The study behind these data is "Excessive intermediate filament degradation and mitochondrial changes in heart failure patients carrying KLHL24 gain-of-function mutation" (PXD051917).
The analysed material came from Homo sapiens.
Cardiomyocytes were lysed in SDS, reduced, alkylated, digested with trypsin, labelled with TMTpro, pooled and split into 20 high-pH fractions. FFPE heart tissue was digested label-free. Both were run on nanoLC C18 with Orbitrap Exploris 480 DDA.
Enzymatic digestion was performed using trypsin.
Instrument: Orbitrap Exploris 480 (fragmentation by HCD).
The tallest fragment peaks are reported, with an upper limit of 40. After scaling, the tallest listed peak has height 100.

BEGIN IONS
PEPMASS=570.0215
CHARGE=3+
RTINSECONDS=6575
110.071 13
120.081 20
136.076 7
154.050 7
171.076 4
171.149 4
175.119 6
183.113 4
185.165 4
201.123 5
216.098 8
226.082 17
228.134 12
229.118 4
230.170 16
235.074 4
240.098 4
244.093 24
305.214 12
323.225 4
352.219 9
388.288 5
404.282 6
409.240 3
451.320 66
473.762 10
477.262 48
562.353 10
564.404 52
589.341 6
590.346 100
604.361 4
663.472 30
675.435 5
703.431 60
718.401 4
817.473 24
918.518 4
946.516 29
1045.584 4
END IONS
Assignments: 201.123 -> internal-DI-CO, 216.098 -> internal-NE-CO, 226.082 -> internal-NE-H2O, 228.134 -> internal-IN, 229.118 -> internal-DI, 244.093 -> internal-NE, 305.214 -> cleaved tag, 451.320 -> y_1+, 477.262 -> b_2+, 562.353 -> a_3+, 564.404 -> y_2+, 590.346 -> b_3+, 663.472 -> y_3+, 675.435 -> a_4+, 703.431 -> b_4+, 817.473 -> b_5+, 918.518 -> a_6+, 946.516 -> b_6+, 1045.584 -> b_7+
Peptide: [TMTpro]-GDIINEVVLK[TMTpro]
Confidence: confident, 99%
Chemical formula: C65[13C]14H136N14[15N]4O22
Calculated mass: 1707.0428 Da
Share of listed intensity explained: 78%
Bond coverage: 8 of 9
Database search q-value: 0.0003
Protein: Torsin-3A (TOR3A, Q9H497)
Organism: Homo sapiens
Residues whose order the peaks leave open: G1-D2